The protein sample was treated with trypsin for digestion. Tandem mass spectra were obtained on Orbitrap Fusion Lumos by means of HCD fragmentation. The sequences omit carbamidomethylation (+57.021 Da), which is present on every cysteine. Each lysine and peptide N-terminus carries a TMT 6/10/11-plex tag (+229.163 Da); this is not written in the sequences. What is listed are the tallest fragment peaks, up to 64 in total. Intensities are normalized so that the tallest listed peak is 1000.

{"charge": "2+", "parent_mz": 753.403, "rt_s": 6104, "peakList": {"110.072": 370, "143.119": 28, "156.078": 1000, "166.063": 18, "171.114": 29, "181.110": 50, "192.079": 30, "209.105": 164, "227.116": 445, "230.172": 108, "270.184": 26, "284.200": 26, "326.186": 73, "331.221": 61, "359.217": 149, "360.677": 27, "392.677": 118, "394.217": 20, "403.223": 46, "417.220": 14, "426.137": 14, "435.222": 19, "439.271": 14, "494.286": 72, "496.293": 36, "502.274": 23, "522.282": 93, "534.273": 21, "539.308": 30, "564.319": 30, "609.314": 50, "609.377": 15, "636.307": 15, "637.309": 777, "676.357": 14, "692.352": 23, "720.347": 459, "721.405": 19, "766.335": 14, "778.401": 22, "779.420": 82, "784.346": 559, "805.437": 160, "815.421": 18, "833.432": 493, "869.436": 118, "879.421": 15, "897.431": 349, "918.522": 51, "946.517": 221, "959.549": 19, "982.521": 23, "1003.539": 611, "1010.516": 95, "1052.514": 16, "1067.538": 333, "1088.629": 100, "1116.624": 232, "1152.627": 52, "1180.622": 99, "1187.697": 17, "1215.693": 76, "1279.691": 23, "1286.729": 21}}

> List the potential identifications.
EYDM(+15.99)IIGLVAH (confidence 0.99)

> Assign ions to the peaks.
156.078: y(1)
637.309: b(3)
1003.539: b(7)-CH4SO
784.346: b(4)
833.432: b(5)-CH4SO
720.347: b(4)-CH4SO
227.116: y(2)
110.072: immonium H
897.431: b(5)
1067.538: b(7)
1116.624: b(8)-CH4SO
946.517: b(6)-CH4SO
209.105: y(2)-H2O
359.217: b(1)
869.436: a(5)
230.172: whole tag
1180.622: b(8)
1010.516: b(6)
522.282: b(2)
1215.693: b(9)-CH4SO
326.186: y(3)
494.286: a(2)
331.221: a(1)
1152.627: a(8)
609.314: a(3)
496.293: y(5)
171.114: IG internal
143.119: IG-CO internal
284.200: IIG internal
270.184: GLV internal
1279.691: b(9)
982.521: a(6)
1286.729: b(10)-CH4SO
721.405: precursor-CH4SO++
879.421: b(5)-H2O
609.377: y(6)
439.271: y(4)
426.137: YDM(+15.99) internal
766.335: b(4)-H2O

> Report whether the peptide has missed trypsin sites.
No site was missed.

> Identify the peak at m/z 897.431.
At m/z 897.431: b(5), corresponding to the first 5 residues (EYDMI), charge 1+.